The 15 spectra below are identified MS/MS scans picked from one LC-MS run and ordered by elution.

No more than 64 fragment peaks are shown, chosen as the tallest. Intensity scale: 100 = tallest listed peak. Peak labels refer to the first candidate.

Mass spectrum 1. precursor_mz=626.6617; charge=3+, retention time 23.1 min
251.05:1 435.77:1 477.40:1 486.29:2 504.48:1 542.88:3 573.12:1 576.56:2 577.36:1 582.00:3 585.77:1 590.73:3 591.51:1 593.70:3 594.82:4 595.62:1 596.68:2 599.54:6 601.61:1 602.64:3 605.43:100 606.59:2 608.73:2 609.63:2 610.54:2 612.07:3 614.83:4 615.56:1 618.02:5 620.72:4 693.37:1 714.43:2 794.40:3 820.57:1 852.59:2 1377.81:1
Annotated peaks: {"620.72": "prec-H2O+++", "593.70": "b8++", "794.40": "y6+", "542.88": "b7++", "486.29": "b6++"}
Proposed peptides:
  [TMT6plex]-RDIQQTLTQNM[Oxidation]ER - 0.90
PTMs: a TMT 6/10/11-plex tag on the N-terminus and oxidation on M11 | Chemical formula: C73[13C]4H133N24[15N]O27S | Calculated monoisotopic mass: 1876.9628 Da | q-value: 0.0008

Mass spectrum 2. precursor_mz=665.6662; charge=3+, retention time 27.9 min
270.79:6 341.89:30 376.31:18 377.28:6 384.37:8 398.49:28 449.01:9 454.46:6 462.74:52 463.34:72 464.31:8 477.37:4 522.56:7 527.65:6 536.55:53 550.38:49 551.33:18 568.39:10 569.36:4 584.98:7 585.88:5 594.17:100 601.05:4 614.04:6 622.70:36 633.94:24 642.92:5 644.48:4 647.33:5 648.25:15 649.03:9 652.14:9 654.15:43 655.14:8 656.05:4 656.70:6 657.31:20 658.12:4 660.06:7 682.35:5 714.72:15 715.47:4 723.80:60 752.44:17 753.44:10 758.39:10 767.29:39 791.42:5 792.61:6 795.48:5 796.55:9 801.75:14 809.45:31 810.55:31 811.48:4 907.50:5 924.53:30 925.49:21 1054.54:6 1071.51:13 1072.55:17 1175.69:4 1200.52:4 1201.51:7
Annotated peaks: {"594.17": "b8++", "463.34": "y2+", "723.80": "b11++", "536.55": "b7++ or y8++", "462.74": "y7++ or b6++", "550.38": "y3+", "767.29": "b12++", "622.70": "b9++", "809.45": "y6+", "924.53": "b6+ or y7+", "341.89": "b4++", "398.49": "b5++", "376.31": "y1+", "752.44": "y5+", "714.72": "y11++ or b11-H2O++", "1071.51": "y8+ or b7+", "568.39": "b3+", "753.44": "y5+ isotope", "464.31": "y2+ isotope", "377.28": "y1+ isotope", "795.48": "b5+", "647.33": "y4-H2O+", "791.42": "y6-H2O+", "682.35": "b4+", "1200.52": "y9+", "601.05": "y9++", "569.36": "b3+ isotope"}
Proposed peptides:
  [TMT6plex]-NSHNLEFDGSDSSK[TMT6plex] - 0.99
PTMs: a TMT 6/10/11-plex tag on the N-terminus and a TMT 6/10/11-plex tag on K14 | Chemical formula: C78[13C]8H133N21[15N]2O31 | Calculated monoisotopic mass: 1993.9747 Da | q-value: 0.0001

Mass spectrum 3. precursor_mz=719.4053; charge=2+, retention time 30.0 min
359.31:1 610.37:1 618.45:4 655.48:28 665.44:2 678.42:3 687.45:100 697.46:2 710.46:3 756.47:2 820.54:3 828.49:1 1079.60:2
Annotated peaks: {"687.45": "a5+", "618.45": "b4+", "820.54": "y5+", "710.46": "prec-H2O++", "697.46": "b5-H2O+", "1079.60": "y8+", "828.49": "b6+", "610.37": "y3+"}
Proposed peptides:
  [TMT6plex]-ETGTPISM[Oxidation]K[TMT6plex] - 0.90
PTMs: a TMT 6/10/11-plex tag on the N-terminus, oxidation on M8 and a TMT 6/10/11-plex tag on K9 | Chemical formula: C56[13C]8H110N12[15N]2O20S | Calculated monoisotopic mass: 1436.7951 Da | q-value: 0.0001

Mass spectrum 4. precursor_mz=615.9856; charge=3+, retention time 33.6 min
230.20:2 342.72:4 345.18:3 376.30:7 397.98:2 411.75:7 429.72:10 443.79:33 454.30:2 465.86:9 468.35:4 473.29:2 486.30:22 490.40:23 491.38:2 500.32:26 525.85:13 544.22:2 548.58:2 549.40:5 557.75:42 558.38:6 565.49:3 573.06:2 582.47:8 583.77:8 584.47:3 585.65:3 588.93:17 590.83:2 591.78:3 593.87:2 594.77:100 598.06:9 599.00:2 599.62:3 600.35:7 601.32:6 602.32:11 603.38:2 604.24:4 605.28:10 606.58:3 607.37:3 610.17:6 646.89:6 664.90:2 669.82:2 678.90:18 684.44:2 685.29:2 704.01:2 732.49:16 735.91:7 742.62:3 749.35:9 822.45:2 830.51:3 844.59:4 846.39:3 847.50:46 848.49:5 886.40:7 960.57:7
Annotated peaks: {"847.50": "y5+", "557.75": "b7++", "443.79": "b5++", "500.32": "b6++", "490.40": "y2+", "732.49": "y4+", "602.32": "b3+", "605.28": "b8-H2O++", "749.35": "b4+", "960.57": "y6+", "886.40": "b5+", "735.91": "b10++", "376.30": "y1+", "848.49": "y5+ isotope", "345.18": "b1+", "830.51": "y5-NH3+", "491.38": "y2+ isotope", "603.38": "b3+ isotope"}
Proposed peptides:
  [TMT6plex]-DQEM[Oxidation]HIDLENK[TMT6plex] - 0.99
PTMs: a TMT 6/10/11-plex tag on the N-terminus, oxidation on M4 and a TMT 6/10/11-plex tag on K11 | Chemical formula: C72[13C]8H130N18[15N]2O27S | Calculated monoisotopic mass: 1844.9344 Da | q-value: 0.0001

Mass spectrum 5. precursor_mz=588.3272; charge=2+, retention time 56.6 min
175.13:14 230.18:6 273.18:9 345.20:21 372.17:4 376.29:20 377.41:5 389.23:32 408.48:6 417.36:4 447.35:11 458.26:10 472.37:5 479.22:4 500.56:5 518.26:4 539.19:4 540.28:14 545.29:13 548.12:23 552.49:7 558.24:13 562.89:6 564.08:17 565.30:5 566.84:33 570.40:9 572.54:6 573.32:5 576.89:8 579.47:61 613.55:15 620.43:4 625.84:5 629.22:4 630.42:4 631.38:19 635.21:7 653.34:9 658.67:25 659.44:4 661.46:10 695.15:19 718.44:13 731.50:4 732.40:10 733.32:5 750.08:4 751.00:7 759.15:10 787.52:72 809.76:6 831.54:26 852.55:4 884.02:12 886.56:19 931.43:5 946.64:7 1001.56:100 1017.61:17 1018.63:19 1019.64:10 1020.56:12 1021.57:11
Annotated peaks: {"1001.56": "b7+", "787.52": "b5+", "579.47": "prec-H2O++", "389.23": "y3+", "831.54": "y7+", "345.20": "b1+", "631.38": "y5+", "886.56": "b6+", "175.13": "y1+", "718.44": "y6+", "545.29": "b3+", "458.26": "b2+", "273.18": "y2-NH3+", "630.42": "a4+", "372.17": "y3-NH3+", "518.26": "y4+"}
Proposed peptides:
  [TMT6plex]-DLSLEVDR - 0.99
PTMs: a TMT 6/10/11-plex tag on the N-terminus | Chemical formula: C47[13C]4H87N12[15N]O18 | Calculated monoisotopic mass: 1174.6397 Da | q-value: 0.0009

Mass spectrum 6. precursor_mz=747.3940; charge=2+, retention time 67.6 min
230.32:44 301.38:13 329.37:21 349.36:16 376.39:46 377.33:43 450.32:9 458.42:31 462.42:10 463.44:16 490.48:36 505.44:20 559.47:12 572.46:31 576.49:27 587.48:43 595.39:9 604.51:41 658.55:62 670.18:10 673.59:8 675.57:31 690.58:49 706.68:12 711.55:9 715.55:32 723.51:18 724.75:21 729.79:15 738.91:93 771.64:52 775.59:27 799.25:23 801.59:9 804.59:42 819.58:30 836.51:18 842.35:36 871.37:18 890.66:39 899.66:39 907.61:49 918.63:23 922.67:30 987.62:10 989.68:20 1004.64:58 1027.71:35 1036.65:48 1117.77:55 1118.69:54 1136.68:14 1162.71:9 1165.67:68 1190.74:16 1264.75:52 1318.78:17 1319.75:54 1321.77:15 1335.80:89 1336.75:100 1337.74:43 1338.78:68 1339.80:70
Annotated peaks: {"1165.67": "y9+", "658.55": "b4+", "1319.75": "b9+", "771.64": "b5+", "907.61": "y7+", "1036.65": "y8+", "587.48": "b3+", "899.66": "b6+", "1027.71": "b7+", "458.42": "b2+", "819.58": "y6-NH3+", "329.37": "b1+", "836.51": "y6+", "723.51": "y5+", "1190.74": "b8+", "301.38": "a1+", "559.47": "a3+", "595.39": "y4+", "450.32": "y3-NH3+"}
Proposed peptides:
  [TMT6plex]-VEEAIQQYER - 0.99
PTMs: a TMT 6/10/11-plex tag on the N-terminus | Chemical formula: C62[13C]4H105N16[15N]O22 | Calculated monoisotopic mass: 1492.7725 Da | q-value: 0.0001

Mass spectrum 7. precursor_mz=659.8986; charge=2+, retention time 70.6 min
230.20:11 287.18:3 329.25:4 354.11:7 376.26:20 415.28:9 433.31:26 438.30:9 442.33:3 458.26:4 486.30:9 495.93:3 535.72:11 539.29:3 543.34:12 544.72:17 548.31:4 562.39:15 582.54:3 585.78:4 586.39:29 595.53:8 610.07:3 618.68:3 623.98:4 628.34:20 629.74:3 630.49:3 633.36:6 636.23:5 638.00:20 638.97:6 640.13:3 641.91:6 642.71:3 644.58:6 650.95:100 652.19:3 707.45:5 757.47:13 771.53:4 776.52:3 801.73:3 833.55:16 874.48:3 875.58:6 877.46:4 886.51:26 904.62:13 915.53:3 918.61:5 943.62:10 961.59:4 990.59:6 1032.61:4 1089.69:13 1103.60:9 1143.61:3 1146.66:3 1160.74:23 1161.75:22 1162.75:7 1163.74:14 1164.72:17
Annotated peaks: {"650.95": "prec-H2O++", "886.51": "y6-H2O+", "376.26": "y1+", "833.55": "y5+", "562.39": "y2+", "904.62": "y6+", "757.47": "b6+", "543.34": "b4+", "943.62": "b7+", "415.28": "b2+", "486.30": "b3+", "1032.61": "y7+", "458.26": "a3+", "287.18": "b1+", "776.52": "y4+", "915.53": "a7+"}
Proposed peptides:
  [TMT6plex]-GQAGLTWK[TMT6plex] - 0.98
PTMs: a TMT 6/10/11-plex tag on the N-terminus and a TMT 6/10/11-plex tag on K8 | Chemical formula: C55[13C]8H101N13[15N]2O15 | Calculated monoisotopic mass: 1317.7811 Da | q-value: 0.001

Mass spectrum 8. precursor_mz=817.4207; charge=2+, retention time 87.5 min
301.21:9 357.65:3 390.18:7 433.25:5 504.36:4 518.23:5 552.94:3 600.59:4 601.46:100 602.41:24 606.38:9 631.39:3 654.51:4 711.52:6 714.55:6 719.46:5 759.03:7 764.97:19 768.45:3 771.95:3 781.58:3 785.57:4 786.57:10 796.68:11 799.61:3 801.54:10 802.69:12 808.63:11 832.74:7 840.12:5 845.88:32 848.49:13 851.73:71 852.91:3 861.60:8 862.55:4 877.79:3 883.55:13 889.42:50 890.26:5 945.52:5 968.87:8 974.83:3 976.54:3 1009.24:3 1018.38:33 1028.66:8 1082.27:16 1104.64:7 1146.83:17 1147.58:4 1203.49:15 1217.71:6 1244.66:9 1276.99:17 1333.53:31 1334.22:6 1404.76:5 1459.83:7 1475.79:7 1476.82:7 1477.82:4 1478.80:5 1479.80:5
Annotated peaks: {"848.49": "b5+", "808.63": "prec-H2O++", "786.57": "y6+", "1244.66": "y10+", "606.38": "b3+", "1028.66": "y8+", "390.18": "b1+", "1459.83": "b10+", "1104.64": "b7+", "1217.71": "b8+", "719.46": "b4+", "976.54": "b6+", "768.45": "y6-H2O+"}
Proposed peptides:
  [TMT6plex]-C[Carbamidomethyl]SELEQQLLER - 0.90
PTMs: a TMT 6/10/11-plex tag on the N-terminus and carbamidomethylation on C1 | Chemical formula: C65[13C]4H117N18[15N]O24S | Calculated monoisotopic mass: 1632.8344 Da | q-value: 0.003

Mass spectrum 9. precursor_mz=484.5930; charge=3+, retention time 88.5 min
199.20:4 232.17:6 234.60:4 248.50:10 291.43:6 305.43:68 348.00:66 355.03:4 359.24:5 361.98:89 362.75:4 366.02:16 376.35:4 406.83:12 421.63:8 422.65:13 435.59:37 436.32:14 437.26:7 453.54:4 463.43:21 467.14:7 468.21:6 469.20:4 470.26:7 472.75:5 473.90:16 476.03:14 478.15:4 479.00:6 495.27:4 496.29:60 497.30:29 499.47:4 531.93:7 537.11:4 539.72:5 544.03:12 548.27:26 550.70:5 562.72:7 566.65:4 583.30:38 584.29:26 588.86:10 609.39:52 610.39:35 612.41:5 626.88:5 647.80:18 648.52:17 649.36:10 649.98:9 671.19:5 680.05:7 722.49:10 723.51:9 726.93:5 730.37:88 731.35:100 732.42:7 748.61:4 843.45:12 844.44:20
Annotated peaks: {"361.98": "b4++", "730.37": "y5+", "305.43": "b3++", "496.29": "b2+", "609.39": "b3+", "583.30": "y4+", "435.59": "b5++", "366.02": "y5++", "436.32": "y3+", "422.65": "y6++", "843.45": "y6+", "588.86": "b7++", "722.49": "b4+", "359.24": "b1+"}
Proposed peptides:
  [TMT6plex]-EHLIFFC[Carbamidomethyl]TR - 0.99
PTMs: a TMT 6/10/11-plex tag on the N-terminus and carbamidomethylation on C7 | Chemical formula: C64[13C]4H103N16[15N]O16S | Calculated monoisotopic mass: 1450.7594 Da | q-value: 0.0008

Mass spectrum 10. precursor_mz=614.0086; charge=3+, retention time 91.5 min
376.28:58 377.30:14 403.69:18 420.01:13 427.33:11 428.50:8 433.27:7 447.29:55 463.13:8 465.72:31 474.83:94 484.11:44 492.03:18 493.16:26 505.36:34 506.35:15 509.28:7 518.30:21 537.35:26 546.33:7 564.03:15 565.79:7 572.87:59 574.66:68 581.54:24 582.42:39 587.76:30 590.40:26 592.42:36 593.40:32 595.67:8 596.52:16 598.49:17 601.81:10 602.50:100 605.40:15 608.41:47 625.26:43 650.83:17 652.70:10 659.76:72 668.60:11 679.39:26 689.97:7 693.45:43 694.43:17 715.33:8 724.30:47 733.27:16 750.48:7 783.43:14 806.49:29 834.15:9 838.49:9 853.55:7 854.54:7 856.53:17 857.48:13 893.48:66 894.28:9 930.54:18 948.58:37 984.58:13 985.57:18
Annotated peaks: {"574.66": "b9++", "376.28": "y1+", "484.11": "b8-H2O++", "625.26": "b10++", "693.45": "y4+", "592.42": "y3+", "505.36": "y2+", "537.35": "b3-H2O+", "493.16": "b8++", "856.53": "y5+", "694.43": "y4+ isotope", "733.27": "b12++", "506.35": "y2+ isotope", "377.30": "y1+ isotope", "984.58": "b8+", "668.60": "b11++", "838.49": "y5-H2O+", "853.55": "b7-H2O+"}
Proposed peptides:
  [TMT6plex]-LDPATGSLYTSEK[TMT6plex] - 0.90
PTMs: a TMT 6/10/11-plex tag on the N-terminus and a TMT 6/10/11-plex tag on K13 | Chemical formula: C76[13C]8H136N16[15N]2O27 | Calculated monoisotopic mass: 1839.0031 Da | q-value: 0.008

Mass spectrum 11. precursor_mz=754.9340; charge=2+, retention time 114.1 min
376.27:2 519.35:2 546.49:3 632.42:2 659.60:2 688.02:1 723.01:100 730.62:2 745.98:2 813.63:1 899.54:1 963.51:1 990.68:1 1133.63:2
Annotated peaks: {"546.49": "y3+", "519.35": "b2+", "632.42": "b3+", "1133.63": "b8+"}
Proposed peptides:
  [TMT6plex]-C[Carbamidomethyl]ELM[Oxidation]ALGLK[TMT6plex] - 0.90
PTMs: a TMT 6/10/11-plex tag on the N-terminus, carbamidomethylation on C1, oxidation on M4 and a TMT 6/10/11-plex tag on K9 | Chemical formula: C60[13C]8H119N13[15N]2O18S2 | Calculated monoisotopic mass: 1507.8508 Da | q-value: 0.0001

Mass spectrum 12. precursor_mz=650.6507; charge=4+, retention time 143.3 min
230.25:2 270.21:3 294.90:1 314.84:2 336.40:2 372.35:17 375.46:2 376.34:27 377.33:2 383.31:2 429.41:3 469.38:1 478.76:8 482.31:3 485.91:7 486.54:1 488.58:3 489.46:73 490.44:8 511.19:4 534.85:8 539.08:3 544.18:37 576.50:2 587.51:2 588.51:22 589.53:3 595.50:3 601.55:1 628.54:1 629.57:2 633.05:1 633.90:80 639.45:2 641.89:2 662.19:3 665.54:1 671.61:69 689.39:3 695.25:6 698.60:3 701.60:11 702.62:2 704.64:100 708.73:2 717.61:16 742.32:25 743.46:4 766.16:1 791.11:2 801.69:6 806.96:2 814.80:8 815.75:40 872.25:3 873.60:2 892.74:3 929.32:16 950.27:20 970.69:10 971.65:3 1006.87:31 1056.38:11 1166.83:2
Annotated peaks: {"704.64": "b15+++", "633.90": "b13+++", "489.46": "y2+", "671.61": "b14+++", "815.75": "b10++", "544.18": "b10+++", "1006.87": "b14++", "376.34": "y1+", "742.32": "b16+++", "588.51": "y3+", "950.27": "b13++", "372.35": "b4++", "929.32": "y13++", "717.61": "b8++", "701.60": "y4+", "1056.38": "b15++", "970.69": "y7+", "478.76": "b8+++", "490.44": "y2+ isotope", "485.91": "y7++", "892.74": "b12++", "589.53": "y3+ isotope", "971.65": "y7+ isotope", "873.60": "y6+", "702.62": "y4+ isotope", "377.33": "y1+ isotope", "1166.83": "y9+"}
Proposed peptides:
  [TMT6plex]-RIEDYGLK[TMT6plex]PVPGDLVLK[TMT6plex] - 0.99
PTMs: a TMT 6/10/11-plex tag on the N-terminus, a TMT 6/10/11-plex tag on K8 and a TMT 6/10/11-plex tag on K17 | Chemical formula: C112[13C]12H206N25[15N]3O31 | Calculated monoisotopic mass: 2598.5717 Da | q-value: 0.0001

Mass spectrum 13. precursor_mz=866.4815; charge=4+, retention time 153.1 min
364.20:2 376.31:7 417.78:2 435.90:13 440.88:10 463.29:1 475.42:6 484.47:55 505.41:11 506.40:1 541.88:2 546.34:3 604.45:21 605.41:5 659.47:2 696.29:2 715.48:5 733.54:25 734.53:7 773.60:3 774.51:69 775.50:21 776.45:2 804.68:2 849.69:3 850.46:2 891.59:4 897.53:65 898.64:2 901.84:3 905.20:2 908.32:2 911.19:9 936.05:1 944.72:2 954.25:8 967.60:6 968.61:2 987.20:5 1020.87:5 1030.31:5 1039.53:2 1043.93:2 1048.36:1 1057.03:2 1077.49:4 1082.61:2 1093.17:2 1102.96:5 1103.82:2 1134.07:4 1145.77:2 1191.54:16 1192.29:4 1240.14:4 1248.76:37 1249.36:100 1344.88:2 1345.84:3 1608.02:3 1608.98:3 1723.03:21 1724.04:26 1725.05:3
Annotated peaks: {"774.51": "b5+", "897.53": "y22+++", "484.47": "y6++", "733.54": "y4+", "604.45": "y3+", "775.50": "b5+ isotope", "1191.54": "b20++", "435.90": "y5++", "505.41": "y2+", "911.19": "b23+++", "954.25": "b24+++", "734.53": "y4+ isotope", "376.31": "y1+", "967.60": "y6+", "715.48": "y4-H2O+", "605.41": "y3+ isotope", "1020.87": "b17++", "546.34": "b3+", "908.32": "b15++", "1039.53": "b8+", "659.47": "b4+", "1082.61": "y7+", "506.40": "y2+ isotope"}
Proposed peptides:
  [TMT6plex]-TSQLDPPALQAPRPLPQLLDDPHEVEK[TMT6plex] - 0.99
PTMs: a TMT 6/10/11-plex tag on the N-terminus and a TMT 6/10/11-plex tag on K27 | Chemical formula: C149[13C]8H254N38[15N]2O47 | Calculated monoisotopic mass: 3461.8924 Da | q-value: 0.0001

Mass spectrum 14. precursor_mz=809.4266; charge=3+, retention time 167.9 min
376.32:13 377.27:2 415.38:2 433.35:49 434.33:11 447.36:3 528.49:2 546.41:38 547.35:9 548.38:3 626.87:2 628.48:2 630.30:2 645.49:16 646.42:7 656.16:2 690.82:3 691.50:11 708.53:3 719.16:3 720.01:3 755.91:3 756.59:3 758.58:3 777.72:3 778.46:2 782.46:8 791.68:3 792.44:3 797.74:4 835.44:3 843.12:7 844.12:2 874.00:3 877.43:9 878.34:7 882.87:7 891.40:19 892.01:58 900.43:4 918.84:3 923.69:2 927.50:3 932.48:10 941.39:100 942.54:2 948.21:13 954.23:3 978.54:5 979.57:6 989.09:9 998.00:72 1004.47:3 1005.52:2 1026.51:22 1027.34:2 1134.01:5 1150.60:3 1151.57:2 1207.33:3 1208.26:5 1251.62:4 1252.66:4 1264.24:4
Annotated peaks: {"941.39": "b15++", "433.35": "y2+", "546.41": "y3+", "891.40": "b14++", "645.49": "y4+", "376.32": "y1+", "691.50": "b4+", "434.33": "y2+ isotope", "547.35": "y3+ isotope", "877.43": "b5+", "646.42": "y4+ isotope", "978.54": "b6+", "1251.62": "b9+", "1252.66": "b9+ isotope", "758.58": "y5+", "1150.60": "b8+", "1151.57": "b8+ isotope", "628.48": "y4-NH3+", "377.27": "y1+ isotope"}
Proposed peptides:
  [TMT6plex]-AENFWTGDTSSDQLVLGK[TMT6plex] - 0.99
PTMs: a TMT 6/10/11-plex tag on the N-terminus and a TMT 6/10/11-plex tag on K18 | Chemical formula: C102[13C]8H170N24[15N]2O35 | Calculated monoisotopic mass: 2425.2531 Da | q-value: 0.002

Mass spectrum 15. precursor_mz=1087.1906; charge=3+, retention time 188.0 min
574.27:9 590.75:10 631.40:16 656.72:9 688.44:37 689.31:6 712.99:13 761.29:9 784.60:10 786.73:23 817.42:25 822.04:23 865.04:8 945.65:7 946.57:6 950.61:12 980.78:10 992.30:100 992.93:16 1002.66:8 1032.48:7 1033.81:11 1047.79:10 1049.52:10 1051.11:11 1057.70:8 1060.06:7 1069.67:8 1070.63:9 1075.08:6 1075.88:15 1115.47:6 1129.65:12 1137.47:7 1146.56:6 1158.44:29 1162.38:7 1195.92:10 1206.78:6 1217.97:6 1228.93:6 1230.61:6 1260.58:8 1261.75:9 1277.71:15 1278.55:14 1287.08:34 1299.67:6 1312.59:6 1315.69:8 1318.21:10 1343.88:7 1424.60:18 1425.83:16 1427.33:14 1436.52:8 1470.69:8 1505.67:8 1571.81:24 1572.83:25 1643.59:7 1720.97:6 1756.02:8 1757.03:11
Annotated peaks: {"992.30": "b16++", "688.44": "y7+", "1287.08": "b21++", "1158.44": "b19++", "1572.83": "b12+ isotope", "817.42": "y8+", "1571.81": "b12+", "822.04": "b13++", "1424.60": "b11+", "631.40": "y6+", "1075.88": "y20++", "1277.71": "y12+", "1278.55": "y12+ isotope", "712.99": "b11++", "574.27": "y5+", "1260.58": "y12-NH3+", "1057.70": "b17++", "1756.02": "b14+", "945.65": "y9+", "1032.48": "y10+", "1343.88": "b23++", "1146.56": "y11+", "689.31": "y7+ isotope"}
Proposed peptides:
  [TMT6plex]-EEATTFSNAMLFALNIMNSQEGGPSSQR - 0.90
PTMs: a TMT 6/10/11-plex tag on the N-terminus | Chemical formula: C135[13C]4H220N37[15N]O48S2 | Calculated monoisotopic mass: 3258.5488 Da | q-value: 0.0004

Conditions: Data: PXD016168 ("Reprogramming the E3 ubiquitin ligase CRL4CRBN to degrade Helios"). The sample under study is from Homo sapiens. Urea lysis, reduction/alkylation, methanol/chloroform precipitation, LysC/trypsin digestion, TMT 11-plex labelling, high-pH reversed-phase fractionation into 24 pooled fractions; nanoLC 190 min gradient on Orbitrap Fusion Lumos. Sample details: run type: fraction series; strain: Jurkat; material: cells; health: T-cell acute lymphoblastic leukemia cell line; time: 4 hours; tmt channels: vehicle (DMSO) x3, ALV1 1 µM, ALV2 1 µM; fraction: 10. Protease: trypsin. The spectra come from Orbitrap Fusion Lumos, and fragmentation was by CID. The fragment scans are low resolution (about ±0.5 m/z).